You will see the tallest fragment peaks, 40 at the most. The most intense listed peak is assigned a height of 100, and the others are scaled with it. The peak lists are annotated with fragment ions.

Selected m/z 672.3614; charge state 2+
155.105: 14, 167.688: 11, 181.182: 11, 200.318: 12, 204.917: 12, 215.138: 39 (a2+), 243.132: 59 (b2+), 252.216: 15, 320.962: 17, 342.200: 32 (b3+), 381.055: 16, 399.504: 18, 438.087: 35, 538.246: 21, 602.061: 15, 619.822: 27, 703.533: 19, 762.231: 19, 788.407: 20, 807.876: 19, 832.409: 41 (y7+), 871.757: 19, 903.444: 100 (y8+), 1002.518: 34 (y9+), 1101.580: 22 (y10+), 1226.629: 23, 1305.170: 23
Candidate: ELVVANAETLER
Confidence in the match: fairly confident, 90%
PTMs: none; Molecular formula: C57H98N16O21; Intensity explained: 47%; Backbone bonds with an ion: 4 of 11; Order not fixed by the main ion series: E1-L2, N6-R12

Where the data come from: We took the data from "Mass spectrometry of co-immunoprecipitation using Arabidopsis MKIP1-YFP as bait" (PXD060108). This sample is of Arabidopsis thaliana origin. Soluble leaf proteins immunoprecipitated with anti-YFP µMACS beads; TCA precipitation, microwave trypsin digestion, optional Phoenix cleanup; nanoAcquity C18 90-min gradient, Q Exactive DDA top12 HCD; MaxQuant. Experimental condition: strain: Col-0; extract: anti-YFP co-immunoprecipitate. Digest: trypsin. What were the spectra measured on? Q Exactive. Charge deconvolution was applied to those fragments whose charge was readable.